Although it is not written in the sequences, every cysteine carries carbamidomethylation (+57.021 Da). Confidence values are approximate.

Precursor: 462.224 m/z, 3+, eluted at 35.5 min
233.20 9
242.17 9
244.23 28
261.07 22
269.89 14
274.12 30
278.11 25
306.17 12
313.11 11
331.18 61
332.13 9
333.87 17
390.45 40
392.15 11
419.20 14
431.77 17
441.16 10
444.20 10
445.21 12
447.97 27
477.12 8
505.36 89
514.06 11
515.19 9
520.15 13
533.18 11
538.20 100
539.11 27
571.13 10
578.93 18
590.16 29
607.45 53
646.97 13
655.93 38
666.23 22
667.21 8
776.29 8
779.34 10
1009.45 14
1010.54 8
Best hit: GNGFDDLKPYMK
Estimated probability: 99%
Mods: none; Chemical formula: C62H93N15O19S; Theoretical neutral mass: 1383.6493 Da; Matched intensity: 54%; Taxon: Bacillus subtilis; Observed mass: 1383.650 Da
Identified fragments:
  278.11 y2
  333.87 y5 2+
  390.45 y6 2+
  441.16 y3
  447.97 y7 2+
  505.36 y8 2+
  520.15 y4-H2O
  538.20 y4
  539.11 y4 iso1
  578.93 y9 2+
  607.45 y10 2+
  666.23 y5
  667.21 y5 iso1
  779.34 y6
  1009.45 y8
  1010.54 y8 iso1

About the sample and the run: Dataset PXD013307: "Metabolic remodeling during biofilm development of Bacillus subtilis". Taxonomy: Bacillus subtilis subsp. subtilis NCIB 3610 = ATCC 6051 = DSM 10. Sample conditions: strain: NCIB 3610; material: pellicle biofilm cells; time: 32 h. Proteins were digested with trypsin. These are HCD spectra. Low-resolution MS/MS; allow 0.5 m/z on fragment masses.